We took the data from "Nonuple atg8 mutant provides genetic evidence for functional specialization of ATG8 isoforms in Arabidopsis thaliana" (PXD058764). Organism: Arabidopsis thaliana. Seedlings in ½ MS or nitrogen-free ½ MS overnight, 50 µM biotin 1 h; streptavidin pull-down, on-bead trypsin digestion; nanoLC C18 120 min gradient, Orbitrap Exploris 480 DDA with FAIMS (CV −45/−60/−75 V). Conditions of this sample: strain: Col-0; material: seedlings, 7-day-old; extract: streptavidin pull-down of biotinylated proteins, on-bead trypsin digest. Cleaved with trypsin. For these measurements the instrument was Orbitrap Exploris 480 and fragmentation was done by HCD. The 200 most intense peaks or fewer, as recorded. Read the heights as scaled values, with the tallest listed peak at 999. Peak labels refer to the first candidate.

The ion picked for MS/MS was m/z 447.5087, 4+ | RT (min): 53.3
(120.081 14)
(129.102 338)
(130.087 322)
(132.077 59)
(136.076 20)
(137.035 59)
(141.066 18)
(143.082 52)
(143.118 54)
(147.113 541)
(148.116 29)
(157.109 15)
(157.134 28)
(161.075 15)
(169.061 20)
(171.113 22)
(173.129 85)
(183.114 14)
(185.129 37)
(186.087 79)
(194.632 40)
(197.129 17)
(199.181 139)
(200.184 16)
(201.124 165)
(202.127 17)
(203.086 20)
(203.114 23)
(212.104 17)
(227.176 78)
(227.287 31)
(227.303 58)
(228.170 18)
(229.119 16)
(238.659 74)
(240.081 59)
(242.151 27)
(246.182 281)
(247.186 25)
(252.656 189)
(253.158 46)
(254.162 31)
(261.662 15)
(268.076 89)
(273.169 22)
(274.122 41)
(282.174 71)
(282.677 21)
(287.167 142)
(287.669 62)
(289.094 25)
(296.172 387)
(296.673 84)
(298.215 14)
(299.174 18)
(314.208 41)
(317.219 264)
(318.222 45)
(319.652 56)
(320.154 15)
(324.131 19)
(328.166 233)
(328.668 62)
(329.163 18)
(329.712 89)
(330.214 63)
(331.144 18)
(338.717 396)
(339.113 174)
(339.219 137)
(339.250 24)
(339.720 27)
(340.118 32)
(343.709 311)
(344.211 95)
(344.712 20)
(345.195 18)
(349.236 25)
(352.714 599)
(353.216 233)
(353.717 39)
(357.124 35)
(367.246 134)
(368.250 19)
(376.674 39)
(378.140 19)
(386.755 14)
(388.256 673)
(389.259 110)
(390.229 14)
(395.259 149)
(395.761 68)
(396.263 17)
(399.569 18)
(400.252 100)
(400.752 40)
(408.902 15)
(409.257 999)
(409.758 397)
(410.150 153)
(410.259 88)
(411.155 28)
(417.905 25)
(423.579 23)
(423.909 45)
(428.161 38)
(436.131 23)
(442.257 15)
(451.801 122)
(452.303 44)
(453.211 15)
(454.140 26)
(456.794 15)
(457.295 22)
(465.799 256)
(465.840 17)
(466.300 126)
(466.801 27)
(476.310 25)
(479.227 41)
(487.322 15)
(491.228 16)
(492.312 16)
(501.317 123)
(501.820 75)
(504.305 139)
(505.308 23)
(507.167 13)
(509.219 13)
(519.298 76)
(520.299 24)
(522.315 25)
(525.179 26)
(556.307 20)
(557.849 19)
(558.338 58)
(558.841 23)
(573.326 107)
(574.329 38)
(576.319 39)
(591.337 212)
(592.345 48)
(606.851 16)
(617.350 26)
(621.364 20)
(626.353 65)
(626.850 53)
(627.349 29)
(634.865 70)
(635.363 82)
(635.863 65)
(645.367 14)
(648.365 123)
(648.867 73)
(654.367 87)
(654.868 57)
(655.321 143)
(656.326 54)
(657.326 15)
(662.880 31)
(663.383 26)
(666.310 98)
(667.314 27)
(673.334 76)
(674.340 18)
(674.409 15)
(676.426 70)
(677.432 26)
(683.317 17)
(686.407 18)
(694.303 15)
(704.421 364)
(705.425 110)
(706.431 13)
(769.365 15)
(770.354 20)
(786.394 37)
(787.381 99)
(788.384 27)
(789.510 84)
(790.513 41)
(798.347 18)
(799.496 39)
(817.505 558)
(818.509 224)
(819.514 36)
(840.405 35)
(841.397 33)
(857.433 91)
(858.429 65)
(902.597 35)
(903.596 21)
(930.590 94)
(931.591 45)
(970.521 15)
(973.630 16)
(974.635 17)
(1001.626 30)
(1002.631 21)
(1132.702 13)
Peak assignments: no assignments
Possible sequences: no confident match
Measured neutral mass: 1786.006 Da